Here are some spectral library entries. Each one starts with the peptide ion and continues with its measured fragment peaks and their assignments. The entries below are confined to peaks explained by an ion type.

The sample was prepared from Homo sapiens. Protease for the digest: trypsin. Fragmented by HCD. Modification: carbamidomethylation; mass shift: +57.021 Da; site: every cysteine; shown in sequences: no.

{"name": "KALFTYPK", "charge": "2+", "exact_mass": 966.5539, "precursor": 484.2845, "masses": [120.081, 129.103, 136.076, 147.113, 183.113, 200.140, 226.155, 244.166, 655.349, 724.397, 768.430, 839.461], "heights": [22, 100, 9, 9, 10, 9, 6, 62, 10, 15, 29, 46], "assignment": ["imm(F)", "y1-H2O", "imm(Y)", "y1", "b2-NH3", "b2", "y2-H2O", "y2", "y5", "b6", "y6", "y7"]}
P(correct): 99%

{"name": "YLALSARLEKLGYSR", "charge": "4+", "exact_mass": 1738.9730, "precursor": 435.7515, "masses": [136.076, 157.134, 175.119, 185.129, 245.124, 249.160, 262.151, 277.155, 298.164, 315.178, 348.192, 362.210, 425.214, 427.243, 428.259, 464.937, 465.210, 482.236, 488.616, 526.310, 526.645, 561.325, 588.333, 595.320, 596.844, 631.354, 631.848, 640.360, 687.893, 688.392, 696.902, 723.414, 732.420, 852.452, 965.545], "heights": [92, 36, 4, 14, 2, 47, 2, 8, 2, 1, 1, 2, 4, 4, 2, 12, 1, 38, 30, 6, 6, 1, 1, 18, 9, 3, 8, 100, 2, 4, 37, 6, 20, 2, 1], "assignment": ["imm(Y)", "int(LA-CO)", "y1", "int(LA)", "y2-NH3", "a2", "y2", "b2", "y5^2", "int(SAR)", "b3", "y6^2", "y3", "y11^3", "int(LSAR)", "y12^3", "y4-NH3", "y4", "y13^3", "y14^3", "y14^3 13C", "y9^2", "y10-NH3^2", "y5", "y10^2", "y11-H2O^2", "y11-NH3^2", "y11^2", "y12-H2O^2", "y12-NH3^2", "y12^2", "y6", "y13^2", "y7", "y8"]}
P(correct): 99%

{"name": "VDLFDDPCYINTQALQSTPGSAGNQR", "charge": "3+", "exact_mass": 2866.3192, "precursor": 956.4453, "masses": [120.082, 136.076, 155.082, 175.120, 215.103, 230.114, 242.151, 301.152, 313.188, 326.147, 328.187, 344.157, 376.189, 378.129, 393.697, 415.194, 447.262, 474.243, 475.254, 491.211, 545.281, 590.284, 632.315, 689.336, 705.312, 769.368, 786.386, 887.432, 974.467, 1084.513, 1085.499, 1102.527, 1215.601, 1286.659], "heights": [3, 3, 2, 4, 4, 3, 3, 2, 2, 2, 11, 2, 5, 4, 16, 5, 4, 9, 3, 5, 5, 5, 5, 10, 9, 3, 100, 17, 30, 2, 5, 17, 6, 3], "assignment": ["imm(F)", "imm(Y)", "int(PG)", "y1", "b2", "int(TQ)", "int(LQ)", "int(TQA)", "int(QAL)", "int(NTQ-H2O)", "b3", "int(NTQ)", "int(DLF)", "int(FDD)", "y8^2", "int(NTQA)", "a4", "y4", "b4", "int(DLFD)", "y5", "b5", "y6", "y7", "b6", "y8-NH3", "y8", "y9", "y10", "y11-H2O", "y11-NH3", "y11", "y12", "y13"]}
P(correct): 99%